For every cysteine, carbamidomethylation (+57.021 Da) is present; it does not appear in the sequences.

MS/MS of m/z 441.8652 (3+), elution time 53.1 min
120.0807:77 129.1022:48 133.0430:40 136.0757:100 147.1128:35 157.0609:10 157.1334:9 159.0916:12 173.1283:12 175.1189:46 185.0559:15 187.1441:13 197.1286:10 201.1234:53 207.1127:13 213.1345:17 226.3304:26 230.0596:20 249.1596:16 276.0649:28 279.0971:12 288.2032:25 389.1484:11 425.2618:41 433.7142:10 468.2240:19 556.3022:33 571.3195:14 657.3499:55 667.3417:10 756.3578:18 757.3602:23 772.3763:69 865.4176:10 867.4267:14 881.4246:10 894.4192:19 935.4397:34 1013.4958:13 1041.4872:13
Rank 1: CDIYDTMHLR (confidence 99%)
Bond coverage: 8 of 9
Protein match: NADH dehydrogenase [ubiquinone] 1 alpha subcomplex subunit 9, mitochondrial (Ndufa9, Q5BK63)
Protein positions: 86-95
Marked peaks: 133.0430 a1 | 136.0757 imm. Y | 175.1189 y1 | 213.1345 y3++ | 276.0649 b2 | 279.0971 YD internal | 288.2032 y2 | 389.1484 b3 | 425.2618 y3 | 468.2240 y7++ | 556.3022 y4 | 657.3499 y5 | 772.3763 y6 | 935.4397 y7

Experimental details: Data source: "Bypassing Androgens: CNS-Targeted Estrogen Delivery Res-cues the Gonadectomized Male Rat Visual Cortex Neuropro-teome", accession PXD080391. Sample from Rattus norvegicus. Recorded for this sample: strain: Brown Norway; material: visual cortex; treatment: orchiectomy. The protease used was trypsin. Spectra from Orbitrap Exploris 480.